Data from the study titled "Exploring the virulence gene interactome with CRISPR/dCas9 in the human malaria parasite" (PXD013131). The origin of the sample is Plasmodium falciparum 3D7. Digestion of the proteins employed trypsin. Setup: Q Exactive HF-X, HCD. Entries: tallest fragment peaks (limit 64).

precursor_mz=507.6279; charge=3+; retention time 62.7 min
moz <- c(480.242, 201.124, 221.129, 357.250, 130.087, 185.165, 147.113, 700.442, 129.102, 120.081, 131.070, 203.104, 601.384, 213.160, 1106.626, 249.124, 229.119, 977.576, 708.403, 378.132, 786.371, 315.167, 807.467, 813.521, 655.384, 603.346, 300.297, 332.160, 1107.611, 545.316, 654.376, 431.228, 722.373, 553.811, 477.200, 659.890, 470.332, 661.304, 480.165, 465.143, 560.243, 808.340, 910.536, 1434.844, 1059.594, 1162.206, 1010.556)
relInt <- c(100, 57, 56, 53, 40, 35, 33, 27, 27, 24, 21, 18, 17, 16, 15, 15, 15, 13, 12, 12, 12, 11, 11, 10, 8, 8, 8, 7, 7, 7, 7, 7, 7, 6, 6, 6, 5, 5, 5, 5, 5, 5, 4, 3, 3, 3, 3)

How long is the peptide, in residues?
Number of residues: 13.

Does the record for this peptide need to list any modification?
No modifications to list.

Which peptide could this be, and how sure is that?
TTIVEGLVYRIEK 99%

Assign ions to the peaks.
147.113 y1, 708.403 y5, 807.467 y6, 977.576 y8, 1106.626 y9, 553.811 y9 2+, 603.346 y10 2+, 659.890 y11 2+, 203.104 b2, 129.102 y1-H2O, 130.087 y1-NH3

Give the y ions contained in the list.
y1, y5, y6, y8, y9, y10 and y11.